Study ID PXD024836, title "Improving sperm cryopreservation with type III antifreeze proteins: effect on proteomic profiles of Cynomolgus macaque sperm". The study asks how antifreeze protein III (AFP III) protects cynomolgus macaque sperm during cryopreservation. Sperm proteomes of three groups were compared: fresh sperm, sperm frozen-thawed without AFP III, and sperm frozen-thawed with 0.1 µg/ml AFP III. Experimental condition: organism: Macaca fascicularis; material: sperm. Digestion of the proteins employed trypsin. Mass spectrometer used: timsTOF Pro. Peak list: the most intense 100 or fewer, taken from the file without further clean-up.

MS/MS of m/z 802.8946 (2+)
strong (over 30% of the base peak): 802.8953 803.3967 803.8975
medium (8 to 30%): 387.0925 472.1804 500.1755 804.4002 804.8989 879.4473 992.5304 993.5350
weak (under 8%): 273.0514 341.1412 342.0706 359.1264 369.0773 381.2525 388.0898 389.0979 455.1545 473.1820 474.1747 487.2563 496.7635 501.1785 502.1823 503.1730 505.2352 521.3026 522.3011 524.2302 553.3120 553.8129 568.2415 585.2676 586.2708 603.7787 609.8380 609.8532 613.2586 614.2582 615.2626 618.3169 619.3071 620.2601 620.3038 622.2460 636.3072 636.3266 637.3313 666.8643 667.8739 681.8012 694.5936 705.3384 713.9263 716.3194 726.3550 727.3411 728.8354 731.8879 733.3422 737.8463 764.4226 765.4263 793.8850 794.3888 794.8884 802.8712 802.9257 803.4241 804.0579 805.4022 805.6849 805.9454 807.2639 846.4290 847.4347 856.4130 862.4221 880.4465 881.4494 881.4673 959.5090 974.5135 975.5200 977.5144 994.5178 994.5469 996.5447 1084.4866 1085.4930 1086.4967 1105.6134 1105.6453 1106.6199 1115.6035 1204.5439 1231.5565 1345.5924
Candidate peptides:
#1 C(pyrocam)ENLLLDKDFNIK (likely)
Neutral mass: 1603.775 Da
Explained peaks: 521.3026 is y4; 636.3266 is y5; 764.4226 is y6; 879.4473 is y7; 992.5304 is y8; 496.7635 is y8^2; 1105.6134 is y9; 553.3120 is y9^2; 609.8532 is y10^2; 273.0514 is b2; 387.0925 is b3; 500.1755 is b4; 613.2586 is b5; 1084.4866 is b9; 1231.5565 is b10; 1345.5924 is b11; 618.3169 is y5-H2O; 619.3071 is y5-NH3; 862.4221 is y7-NH3; 974.5135 is y8-H2O; 472.1804 is a4; 585.2676 is a5; 793.8850 is parent-H2O^2; 794.3888 is parent-NH3^2; 802.8953 is parent^2; 505.2352 is int(KDFN); 473.1820 is a4 13C; 501.1785 is b4 13C; 502.1823 is b4 13C2; 522.3011 is y4 13C; 553.8129 is y9^2 13C; 614.2582 is b5 13C; 615.2626 is b5 13C2; 637.3313 is y5 13C; 765.4263 is y6 13C; 794.8884 is parent-NH3^2 13C; 803.3967 is parent^2 13C; 803.8975 is parent^2 13C2; 804.4002 is parent^2 13C3; 880.4465 is y7 13C; 881.4494 is y7 13C2; 975.5200 is y8-H2O 13C; 993.5350 is y8 13C; 994.5469 is y8 13C2; 1085.4930 is b9 13C; 1086.4967 is b9 13C2; 1106.6199 is y9 13C